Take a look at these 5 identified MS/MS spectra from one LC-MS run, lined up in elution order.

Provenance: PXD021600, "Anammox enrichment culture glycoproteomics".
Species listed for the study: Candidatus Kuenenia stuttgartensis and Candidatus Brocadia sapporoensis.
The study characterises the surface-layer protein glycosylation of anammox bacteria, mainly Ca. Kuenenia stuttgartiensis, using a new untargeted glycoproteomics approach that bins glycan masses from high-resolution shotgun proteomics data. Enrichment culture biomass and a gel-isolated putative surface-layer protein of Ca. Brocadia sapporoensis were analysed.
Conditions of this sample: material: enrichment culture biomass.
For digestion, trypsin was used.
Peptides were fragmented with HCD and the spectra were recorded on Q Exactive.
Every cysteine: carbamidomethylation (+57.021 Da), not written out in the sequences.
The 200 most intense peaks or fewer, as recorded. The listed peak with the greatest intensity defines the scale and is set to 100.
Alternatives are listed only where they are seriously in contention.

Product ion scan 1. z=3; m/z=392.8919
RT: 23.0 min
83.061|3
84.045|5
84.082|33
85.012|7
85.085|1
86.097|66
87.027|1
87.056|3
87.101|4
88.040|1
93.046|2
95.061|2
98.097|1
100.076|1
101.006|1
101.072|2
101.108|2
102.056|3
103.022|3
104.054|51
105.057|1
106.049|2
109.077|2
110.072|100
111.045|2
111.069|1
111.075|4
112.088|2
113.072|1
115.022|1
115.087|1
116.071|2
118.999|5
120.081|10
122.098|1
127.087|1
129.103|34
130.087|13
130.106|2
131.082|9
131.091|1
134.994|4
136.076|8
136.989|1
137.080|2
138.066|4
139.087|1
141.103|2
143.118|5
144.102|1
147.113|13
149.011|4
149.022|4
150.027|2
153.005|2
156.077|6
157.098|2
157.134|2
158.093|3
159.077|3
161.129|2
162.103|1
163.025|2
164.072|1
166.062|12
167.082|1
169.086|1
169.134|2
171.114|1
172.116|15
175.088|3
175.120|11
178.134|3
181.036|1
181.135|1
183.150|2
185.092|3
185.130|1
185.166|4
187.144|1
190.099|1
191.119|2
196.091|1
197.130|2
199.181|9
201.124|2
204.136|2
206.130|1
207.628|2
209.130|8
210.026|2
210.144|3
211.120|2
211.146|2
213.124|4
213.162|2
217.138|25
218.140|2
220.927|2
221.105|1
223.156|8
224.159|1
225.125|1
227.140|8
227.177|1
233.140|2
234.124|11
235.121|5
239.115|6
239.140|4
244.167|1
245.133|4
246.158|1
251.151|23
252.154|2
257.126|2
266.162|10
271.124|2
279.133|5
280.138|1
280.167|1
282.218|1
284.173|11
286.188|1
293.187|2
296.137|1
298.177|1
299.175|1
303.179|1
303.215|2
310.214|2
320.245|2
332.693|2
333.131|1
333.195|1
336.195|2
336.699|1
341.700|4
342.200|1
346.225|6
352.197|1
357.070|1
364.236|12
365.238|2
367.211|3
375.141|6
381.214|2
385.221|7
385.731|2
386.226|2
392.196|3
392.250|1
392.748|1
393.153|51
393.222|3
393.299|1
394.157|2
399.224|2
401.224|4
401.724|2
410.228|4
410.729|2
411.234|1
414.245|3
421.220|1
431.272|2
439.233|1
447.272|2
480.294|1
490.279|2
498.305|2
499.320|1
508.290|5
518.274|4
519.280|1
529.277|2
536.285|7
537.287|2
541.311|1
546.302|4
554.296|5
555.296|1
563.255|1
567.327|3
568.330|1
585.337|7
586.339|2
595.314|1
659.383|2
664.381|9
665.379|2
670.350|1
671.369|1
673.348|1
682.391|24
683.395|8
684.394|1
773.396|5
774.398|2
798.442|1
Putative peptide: MLLHPSITHK [near certain, 99%]
Identified fragments: 147.11 y1; 284.17 y2; 385.22 y3; 498.31 y4; 585.34 y5; 682.39 y6; 341.70 y6^2+; 410.23 y7^2+; 245.13 b2; 129.10 y1-H2O; 130.09 y1-NH3; 266.16 y2-H2O; 367.21 y3-H2O; 480.29 y4-H2O; 567.33 y5-H2O; 664.38 y6-H2O; 332.69 y6-H2O^2+; 401.22 y7-H2O^2+; 217.14 a2; 157.10 int PS-CO; 167.08 int PS-H2O; 185.09 int PS; 199.18 int LL-CO; 201.12 int SI; 211.12 int TH-CO; 221.11 int TH-H2O; 223.16 int LH-CO; 227.18 int LL; 235.12 int HP; 239.12 int TH; 251.15 int LH; 280.17 int PSI-H2O; 298.18 int PSI; 352.20 int ITH; 364.24 int LLH; 399.22 int PSIT; 439.23 int SITH; 536.29 int PSITH; 84.08 Imm-K-NH3; 86.10 Imm-L/I; 101.11 Imm-K; 104.05 Imm-M; 110.07 Imm-H; 85.09 Imm-K-NH3 isotope; 87.10 Imm-L/I isotope; 105.06 Imm-M isotope; 111.08 Imm-H isotope; 130.11 y1-H2O isotope; 131.09 y1-NH3 isotope; 218.14 a2 isotope; 224.16 int LH-CO isotope; 252.15 int LH isotope; 333.20 y6-H2O^2+ isotope; 342.20 y6^2+ isotope; 365.24 int LLH isotope; 386.23 y3 isotope; 401.72 y7-H2O^2+ isotope; 410.73 y7^2+ isotope; 411.23 y7^2+ 2nd isotope; 537.29 int PSITH isotope; 568.33 y5-H2O isotope; 586.34 y5 isotope; 665.38 y6-H2O isotope; 683.40 y6 isotope; 684.39 y6 2nd isotope

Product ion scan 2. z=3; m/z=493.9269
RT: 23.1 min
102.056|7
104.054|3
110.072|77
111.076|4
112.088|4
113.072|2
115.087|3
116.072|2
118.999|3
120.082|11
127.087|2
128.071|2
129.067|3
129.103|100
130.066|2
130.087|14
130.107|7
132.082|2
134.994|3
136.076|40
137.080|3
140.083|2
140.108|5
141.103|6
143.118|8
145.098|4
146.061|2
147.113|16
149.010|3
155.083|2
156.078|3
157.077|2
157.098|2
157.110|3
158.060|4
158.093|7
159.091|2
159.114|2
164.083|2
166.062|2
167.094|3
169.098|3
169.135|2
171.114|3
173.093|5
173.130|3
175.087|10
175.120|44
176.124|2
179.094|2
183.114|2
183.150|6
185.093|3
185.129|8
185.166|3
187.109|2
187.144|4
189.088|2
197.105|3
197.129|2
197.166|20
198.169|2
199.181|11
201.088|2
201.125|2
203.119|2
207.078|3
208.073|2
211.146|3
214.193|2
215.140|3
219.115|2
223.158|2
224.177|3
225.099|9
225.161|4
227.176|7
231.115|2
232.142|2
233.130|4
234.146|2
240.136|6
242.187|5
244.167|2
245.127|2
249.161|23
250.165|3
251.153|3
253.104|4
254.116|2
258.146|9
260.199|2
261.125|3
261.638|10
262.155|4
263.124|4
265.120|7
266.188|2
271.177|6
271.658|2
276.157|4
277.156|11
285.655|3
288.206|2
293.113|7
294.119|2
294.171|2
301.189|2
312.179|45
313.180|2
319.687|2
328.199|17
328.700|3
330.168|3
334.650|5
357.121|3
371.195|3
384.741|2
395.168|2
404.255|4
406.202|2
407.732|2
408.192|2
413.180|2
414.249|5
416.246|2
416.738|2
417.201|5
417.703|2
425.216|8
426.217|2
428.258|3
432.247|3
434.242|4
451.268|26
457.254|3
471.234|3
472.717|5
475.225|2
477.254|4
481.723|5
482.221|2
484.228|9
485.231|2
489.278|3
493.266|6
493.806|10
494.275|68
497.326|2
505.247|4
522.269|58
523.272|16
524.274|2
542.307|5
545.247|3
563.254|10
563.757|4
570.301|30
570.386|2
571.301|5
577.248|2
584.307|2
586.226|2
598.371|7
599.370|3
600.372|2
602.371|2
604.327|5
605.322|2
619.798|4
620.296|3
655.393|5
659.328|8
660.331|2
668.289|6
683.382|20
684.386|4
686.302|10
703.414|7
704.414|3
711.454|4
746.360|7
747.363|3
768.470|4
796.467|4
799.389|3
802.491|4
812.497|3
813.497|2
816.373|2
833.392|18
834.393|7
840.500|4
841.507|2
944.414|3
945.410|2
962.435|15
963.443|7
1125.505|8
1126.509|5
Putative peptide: KILYESSHPYSR [near certain, 99%]
Identified fragments: 175.12 y1; 262.16 y2; 425.22 y3; 522.27 y4; 261.64 y4^2+; 659.33 y5; 330.17 y5^2+; 746.36 y6; 833.39 y7; 417.20 y7^2+; 962.44 y8; 481.72 y8^2+; 1125.51 y9; 563.25 y9^2+; 619.80 y10^2+; 242.19 b2; 157.11 y1-H2O; 158.09 y1-NH3; 245.13 y2-NH3; 408.19 y3-NH3; 505.25 y4-NH3; 816.37 y7-NH3; 472.72 y8-H2O^2+; 224.18 b2-H2O; 225.16 b2-NH3; 169.14 b3-H2O^2+; 214.19 a2; 406.20 int LYE; 102.06 Imm-E; 110.07 Imm-H; 112.09 Imm-R-NH3; 136.08 Imm-Y; 111.08 Imm-H isotope; 137.08 Imm-Y isotope; 176.12 y1 isotope; 417.70 y7^2+ isotope; 426.22 y3 isotope; 482.22 y8^2+ isotope; 523.27 y4 isotope; 524.27 y4 2nd isotope; 563.76 y9^2+ isotope; 620.30 y10^2+ isotope; 660.33 y5 isotope; 747.36 y6 isotope; 834.39 y7 isotope; 963.44 y8 isotope; 1126.51 y9 isotope

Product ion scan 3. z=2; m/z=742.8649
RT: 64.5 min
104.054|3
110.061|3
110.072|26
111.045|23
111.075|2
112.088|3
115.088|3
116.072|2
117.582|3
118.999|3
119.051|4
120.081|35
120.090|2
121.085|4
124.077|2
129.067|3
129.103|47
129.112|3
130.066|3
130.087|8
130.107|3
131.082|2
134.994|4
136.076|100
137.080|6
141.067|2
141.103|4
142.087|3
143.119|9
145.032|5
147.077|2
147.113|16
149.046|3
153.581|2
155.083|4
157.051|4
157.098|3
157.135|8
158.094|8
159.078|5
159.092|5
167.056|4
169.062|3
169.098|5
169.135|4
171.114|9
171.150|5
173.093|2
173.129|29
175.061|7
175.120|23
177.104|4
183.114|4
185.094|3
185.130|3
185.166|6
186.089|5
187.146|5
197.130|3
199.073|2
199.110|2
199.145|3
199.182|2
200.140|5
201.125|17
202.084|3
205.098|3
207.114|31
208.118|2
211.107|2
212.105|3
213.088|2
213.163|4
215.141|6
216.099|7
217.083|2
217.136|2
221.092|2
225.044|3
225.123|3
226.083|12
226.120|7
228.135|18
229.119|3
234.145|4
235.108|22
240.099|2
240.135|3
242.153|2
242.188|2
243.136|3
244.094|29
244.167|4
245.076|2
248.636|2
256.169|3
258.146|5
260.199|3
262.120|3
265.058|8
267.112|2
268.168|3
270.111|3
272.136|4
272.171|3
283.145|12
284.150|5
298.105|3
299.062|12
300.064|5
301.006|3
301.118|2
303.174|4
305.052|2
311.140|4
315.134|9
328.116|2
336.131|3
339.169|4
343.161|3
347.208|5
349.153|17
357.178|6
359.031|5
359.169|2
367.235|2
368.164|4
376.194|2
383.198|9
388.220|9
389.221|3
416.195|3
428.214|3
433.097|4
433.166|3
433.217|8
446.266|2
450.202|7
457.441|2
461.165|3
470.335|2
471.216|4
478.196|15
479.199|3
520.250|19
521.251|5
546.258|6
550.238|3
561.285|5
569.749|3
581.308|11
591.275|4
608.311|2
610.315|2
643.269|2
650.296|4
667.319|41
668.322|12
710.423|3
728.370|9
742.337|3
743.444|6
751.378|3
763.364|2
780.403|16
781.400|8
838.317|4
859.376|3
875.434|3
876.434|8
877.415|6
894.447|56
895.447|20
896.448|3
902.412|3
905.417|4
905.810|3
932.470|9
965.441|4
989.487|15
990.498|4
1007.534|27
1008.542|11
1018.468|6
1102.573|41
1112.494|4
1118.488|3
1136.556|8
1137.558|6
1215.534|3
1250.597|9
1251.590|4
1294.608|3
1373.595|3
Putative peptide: YANEINIFSGSNR [near certain, 99%]
Identified fragments: 175.12 y1; 376.19 y3; 433.22 y4; 520.25 y5; 667.32 y6; 780.40 y7; 894.45 y8; 1007.53 y9; 235.11 b2; 349.15 b3; 478.20 b4; 591.28 b5; 158.09 y1-NH3; 272.14 y2-NH3; 359.17 y3-NH3; 416.20 y4-NH3; 650.30 y6-NH3; 876.43 y8-H2O; 877.42 y8-NH3; 461.17 b4-NH3; 207.11 a2; 450.20 a4; 186.09 int AN; 200.14 int IN-CO; 202.08 int SN; 215.14 int EI-CO; 216.10 int NE-CO; 225.12 int EI-H2O; 226.08 int NE-H2O; 228.14 int IN; 243.14 int EI; 244.09 int NE; 315.13 int ANE; 339.17 int NEI-H2O; 357.18 int NEI; 428.21 int ANEI; 112.09 Imm-R-NH3; 120.08 Imm-F; 136.08 Imm-Y; 121.09 Imm-F isotope; 137.08 Imm-Y isotope; 208.12 a2 isotope; 479.20 b4 isotope; 521.25 y5 isotope; 668.32 y6 isotope; 781.40 y7 isotope; 895.45 y8 isotope; 896.45 y8 2nd isotope; 1008.54 y9 isotope

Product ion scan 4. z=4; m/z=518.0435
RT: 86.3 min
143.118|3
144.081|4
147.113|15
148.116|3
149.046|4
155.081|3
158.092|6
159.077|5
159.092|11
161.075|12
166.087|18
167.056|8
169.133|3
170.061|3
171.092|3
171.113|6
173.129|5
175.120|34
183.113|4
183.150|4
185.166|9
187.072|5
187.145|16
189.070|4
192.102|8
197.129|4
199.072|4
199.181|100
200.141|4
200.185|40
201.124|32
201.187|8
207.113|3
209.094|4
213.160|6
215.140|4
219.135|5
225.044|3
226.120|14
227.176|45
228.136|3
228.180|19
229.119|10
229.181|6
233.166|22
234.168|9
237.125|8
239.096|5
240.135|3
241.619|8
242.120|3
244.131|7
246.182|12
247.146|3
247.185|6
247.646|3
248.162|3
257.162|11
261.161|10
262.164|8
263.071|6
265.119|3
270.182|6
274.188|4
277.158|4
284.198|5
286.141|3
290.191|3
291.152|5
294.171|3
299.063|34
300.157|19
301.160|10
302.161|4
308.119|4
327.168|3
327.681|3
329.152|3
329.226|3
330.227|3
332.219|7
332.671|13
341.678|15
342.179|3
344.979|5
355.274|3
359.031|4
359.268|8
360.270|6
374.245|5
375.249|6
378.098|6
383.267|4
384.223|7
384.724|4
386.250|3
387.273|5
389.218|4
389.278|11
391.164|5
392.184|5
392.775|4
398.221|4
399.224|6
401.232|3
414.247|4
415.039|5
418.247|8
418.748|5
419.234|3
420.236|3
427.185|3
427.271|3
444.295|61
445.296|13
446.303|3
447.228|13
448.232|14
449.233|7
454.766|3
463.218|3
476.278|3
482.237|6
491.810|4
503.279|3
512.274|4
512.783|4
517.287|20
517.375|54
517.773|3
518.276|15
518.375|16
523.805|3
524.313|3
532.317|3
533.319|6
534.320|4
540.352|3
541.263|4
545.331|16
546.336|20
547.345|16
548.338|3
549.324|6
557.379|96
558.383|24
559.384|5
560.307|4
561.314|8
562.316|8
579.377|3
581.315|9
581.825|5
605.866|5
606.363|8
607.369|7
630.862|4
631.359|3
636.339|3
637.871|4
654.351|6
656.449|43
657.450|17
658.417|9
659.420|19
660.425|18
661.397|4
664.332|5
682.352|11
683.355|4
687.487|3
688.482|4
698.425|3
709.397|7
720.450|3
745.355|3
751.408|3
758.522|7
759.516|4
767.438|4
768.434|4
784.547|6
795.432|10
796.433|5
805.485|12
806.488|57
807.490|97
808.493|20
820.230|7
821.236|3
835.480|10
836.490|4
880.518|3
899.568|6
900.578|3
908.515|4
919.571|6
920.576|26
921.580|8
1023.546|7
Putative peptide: GMHRVTILDM[+15.9949]DKVLGLVR [near certain, 99%]
Identified fragments: 175.12 y1; 274.19 y2; 387.27 y3; 444.30 y4; 557.38 y5; 656.45 y6; 784.55 y7; 392.78 y7^2+; 899.57 y8; 523.81 y9^2+; 581.32 y10^2+; 637.87 y11^2+; 189.07 b2; 482.24 b4; 241.62 b4^2+; 291.15 b5^2+; 682.35 b6; 341.68 b6^2+; 795.43 b7; 398.22 b7^2+; 908.52 b8; 454.77 b8^2+; 1023.55 b9; 512.27 b9^2+; 158.09 y1-NH3; 257.16 y2-NH3; 427.27 y4-NH3; 540.35 y5-NH3; 491.81 y9-CH4SO^2+; 549.32 y10-CH4SO^2+; 605.87 y11-CH4SO^2+; 308.12 b3-H2O; 664.33 b6-H2O; 332.67 b6-H2O^2+; 389.22 b7-H2O^2+; 161.08 a2; 654.35 a6; 767.44 a7; 880.52 a8; 270.18 int VLG; 284.20 int LGL; 378.10 int DM[+15.9949]D; 383.27 int VLGL; 391.16 int M[+15.9949]DK; 242.12 b4^2+ isotope; 342.18 b6^2+ isotope; 445.30 y4 isotope; 446.30 y4 2nd isotope; 558.38 y5 isotope; 559.38 y5 2nd isotope; 657.45 y6 isotope; 683.36 b6 isotope; 768.43 a7 isotope; 796.43 b7 isotope; 900.58 y8 isotope

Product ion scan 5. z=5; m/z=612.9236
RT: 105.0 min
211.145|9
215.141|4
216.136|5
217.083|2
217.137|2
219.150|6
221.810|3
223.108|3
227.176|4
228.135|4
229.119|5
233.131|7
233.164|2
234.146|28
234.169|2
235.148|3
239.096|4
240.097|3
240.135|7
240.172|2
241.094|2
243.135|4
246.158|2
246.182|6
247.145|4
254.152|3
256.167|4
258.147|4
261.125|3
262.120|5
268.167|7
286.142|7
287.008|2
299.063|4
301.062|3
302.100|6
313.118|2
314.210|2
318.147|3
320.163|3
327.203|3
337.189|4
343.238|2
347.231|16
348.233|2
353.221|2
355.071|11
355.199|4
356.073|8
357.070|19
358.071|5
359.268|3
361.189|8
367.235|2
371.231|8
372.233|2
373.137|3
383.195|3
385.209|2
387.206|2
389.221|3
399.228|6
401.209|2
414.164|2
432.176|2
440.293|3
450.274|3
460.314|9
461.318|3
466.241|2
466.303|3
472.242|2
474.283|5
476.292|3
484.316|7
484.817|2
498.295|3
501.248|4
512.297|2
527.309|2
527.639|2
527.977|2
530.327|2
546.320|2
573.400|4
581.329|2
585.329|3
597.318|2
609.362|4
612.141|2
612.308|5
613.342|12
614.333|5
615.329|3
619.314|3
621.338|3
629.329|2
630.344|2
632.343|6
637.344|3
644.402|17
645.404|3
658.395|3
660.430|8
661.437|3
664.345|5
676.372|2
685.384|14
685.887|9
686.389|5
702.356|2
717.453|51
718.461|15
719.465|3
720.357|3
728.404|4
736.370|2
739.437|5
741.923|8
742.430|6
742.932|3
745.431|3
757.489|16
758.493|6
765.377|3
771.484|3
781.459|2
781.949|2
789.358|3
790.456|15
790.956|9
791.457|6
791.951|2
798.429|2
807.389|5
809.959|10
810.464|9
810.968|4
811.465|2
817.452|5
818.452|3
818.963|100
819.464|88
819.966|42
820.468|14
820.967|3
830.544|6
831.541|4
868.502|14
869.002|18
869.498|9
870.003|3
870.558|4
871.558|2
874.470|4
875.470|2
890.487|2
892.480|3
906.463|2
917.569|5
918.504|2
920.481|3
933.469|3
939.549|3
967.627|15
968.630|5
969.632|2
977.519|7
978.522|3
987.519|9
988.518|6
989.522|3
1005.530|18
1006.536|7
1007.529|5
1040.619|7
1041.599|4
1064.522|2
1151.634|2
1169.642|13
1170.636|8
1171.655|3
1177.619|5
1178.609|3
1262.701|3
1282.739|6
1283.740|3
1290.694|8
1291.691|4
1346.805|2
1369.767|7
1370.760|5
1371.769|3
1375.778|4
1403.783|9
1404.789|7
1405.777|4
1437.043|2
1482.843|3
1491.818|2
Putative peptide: VFNISALEAGEDPYGVESNTPIIGLDLVK [very likely, 90%]
Identified fragments: 246.18 y2; 359.27 y3; 644.40 y6; 757.49 y7; 967.63 y9; 484.32 y9^2+; 247.15 b2; 361.19 b3; 632.34 b6; 745.43 b7; 874.47 b8; 728.40 b7-NH3; 219.15 a2; 484.82 y9^2+ isotope; 645.40 y6 isotope; 758.49 y7 isotope; 875.47 b8 isotope; 968.63 y9 isotope; 969.63 y9 2nd isotope